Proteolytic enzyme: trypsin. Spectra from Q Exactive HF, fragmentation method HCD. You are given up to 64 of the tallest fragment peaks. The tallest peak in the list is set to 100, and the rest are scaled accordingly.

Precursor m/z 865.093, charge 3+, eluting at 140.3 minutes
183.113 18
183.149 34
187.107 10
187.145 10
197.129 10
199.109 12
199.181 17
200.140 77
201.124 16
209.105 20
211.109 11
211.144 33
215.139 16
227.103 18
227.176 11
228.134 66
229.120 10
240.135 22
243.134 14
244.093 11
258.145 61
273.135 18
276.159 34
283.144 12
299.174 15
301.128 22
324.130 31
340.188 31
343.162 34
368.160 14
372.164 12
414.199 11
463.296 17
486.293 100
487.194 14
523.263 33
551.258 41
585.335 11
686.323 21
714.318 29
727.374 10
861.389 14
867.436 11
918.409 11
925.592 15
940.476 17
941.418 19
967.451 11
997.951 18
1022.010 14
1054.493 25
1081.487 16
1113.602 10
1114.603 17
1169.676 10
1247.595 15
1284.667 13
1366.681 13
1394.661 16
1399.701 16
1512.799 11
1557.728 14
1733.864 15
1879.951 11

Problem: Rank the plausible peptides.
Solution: NIDAHYFGYLDDEDGRLIPLEK
How sure: very strong

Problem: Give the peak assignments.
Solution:
486.293: y4
200.140: a2
228.134: b2
258.145: y2-H2O
551.258: b5
183.149: int. IP-CO
276.159: y2
343.162: b3
523.263: a5
211.144: int. IP
340.188: int. PLE
324.130: int. DAH
714.318: b6
1054.493: b18(2+)
301.128: int. HY
686.323: a6
209.105: int. AH
941.418: b16(2+)
997.951: b17(2+)
273.135: int. HY-CO
463.296: y8(2+)
199.181: int. LI-CO
940.476: y16(2+)
1081.487: b9
1399.701: y12
215.139: int. LE-CO
201.124: int. ID-CO
925.592: y8
243.134: int. LE
1022.010: y17(2+)
368.160: int. YFG
487.194: int. DAHY
861.389: b7
1284.667: y11
1512.799: y13
414.199: b4
1879.951: y16
918.409: b8
227.176: int. LI
585.335: y10(2+)
211.109: b2-NH3
229.120: int. ID

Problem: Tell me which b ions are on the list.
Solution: b2, b3, b4, b5, b6, b7, b8, b9, b16, b17 and b18.

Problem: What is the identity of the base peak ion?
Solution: m/z 486.293 = y4; the last 4 residues (PLEK), charge 1+.